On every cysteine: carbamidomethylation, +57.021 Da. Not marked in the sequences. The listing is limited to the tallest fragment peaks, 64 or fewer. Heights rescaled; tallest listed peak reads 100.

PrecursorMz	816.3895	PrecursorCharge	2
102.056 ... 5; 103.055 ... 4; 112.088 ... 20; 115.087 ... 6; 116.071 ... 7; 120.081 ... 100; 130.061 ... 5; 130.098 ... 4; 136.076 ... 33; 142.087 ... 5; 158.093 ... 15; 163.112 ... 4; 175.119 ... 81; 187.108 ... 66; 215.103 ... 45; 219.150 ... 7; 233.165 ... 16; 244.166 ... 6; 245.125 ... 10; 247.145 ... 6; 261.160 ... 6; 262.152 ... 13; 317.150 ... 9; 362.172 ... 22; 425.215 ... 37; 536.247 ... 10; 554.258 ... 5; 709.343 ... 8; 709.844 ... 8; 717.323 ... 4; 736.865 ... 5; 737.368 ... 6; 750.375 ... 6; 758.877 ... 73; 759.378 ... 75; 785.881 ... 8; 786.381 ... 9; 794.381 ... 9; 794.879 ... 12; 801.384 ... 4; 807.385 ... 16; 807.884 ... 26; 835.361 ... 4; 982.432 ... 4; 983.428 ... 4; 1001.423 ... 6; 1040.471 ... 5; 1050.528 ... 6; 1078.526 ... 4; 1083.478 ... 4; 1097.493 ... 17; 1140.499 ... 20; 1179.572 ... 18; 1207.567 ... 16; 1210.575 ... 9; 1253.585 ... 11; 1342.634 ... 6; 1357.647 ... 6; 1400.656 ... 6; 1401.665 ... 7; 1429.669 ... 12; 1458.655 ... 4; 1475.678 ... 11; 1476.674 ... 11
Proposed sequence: unidentified
Observed mass: 1630.764 Da

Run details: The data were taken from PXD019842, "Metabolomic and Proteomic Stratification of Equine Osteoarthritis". The sample originates from Equus caballus. Sample conditions: material: synovial fluid; extract: native (no depletion). The sample was digested using trypsin. Instrument: Q Exactive.